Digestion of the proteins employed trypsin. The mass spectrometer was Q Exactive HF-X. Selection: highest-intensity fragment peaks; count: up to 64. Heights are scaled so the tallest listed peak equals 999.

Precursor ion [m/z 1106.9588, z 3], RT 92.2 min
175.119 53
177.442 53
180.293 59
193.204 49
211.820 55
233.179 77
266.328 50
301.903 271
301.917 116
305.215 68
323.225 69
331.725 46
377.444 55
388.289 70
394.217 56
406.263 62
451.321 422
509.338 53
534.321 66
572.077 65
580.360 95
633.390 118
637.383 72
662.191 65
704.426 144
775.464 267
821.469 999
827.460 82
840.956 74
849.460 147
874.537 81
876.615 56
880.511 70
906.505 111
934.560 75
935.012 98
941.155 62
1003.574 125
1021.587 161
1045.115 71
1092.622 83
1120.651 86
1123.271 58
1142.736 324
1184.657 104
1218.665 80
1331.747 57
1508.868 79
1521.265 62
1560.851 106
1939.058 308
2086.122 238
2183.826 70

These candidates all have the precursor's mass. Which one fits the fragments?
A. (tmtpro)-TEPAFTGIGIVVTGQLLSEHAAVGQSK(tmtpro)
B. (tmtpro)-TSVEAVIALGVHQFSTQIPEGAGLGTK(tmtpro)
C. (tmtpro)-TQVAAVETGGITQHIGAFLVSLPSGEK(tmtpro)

Answer: C, (tmtpro)-TQVAAVETGGITQHIGAFLVSLPSGEK(tmtpro). b and y ion matches: 3 for A, 2 for B and 21 for C.

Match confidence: 99%
Fragment assignments: whole tag = 305.215, b1 = 406.263, y1 = 451.321, b2 = 534.321, y2 = 580.360, b3 = 633.390, y3 = 637.383, b4 = 704.426, b5 = 775.464, y5 = 821.469, b14-NH3++ = 840.956, b14++ = 849.460, b6 = 874.537, y6 = 934.560, b7 = 1003.574, y7 = 1021.587, y8 = 1120.651, b21-NH3++ = 1184.657, b10 = 1218.665, b11 = 1331.747, y12 = 1508.868, b13 = 1560.851, b17 = 1939.058, b18 = 2086.122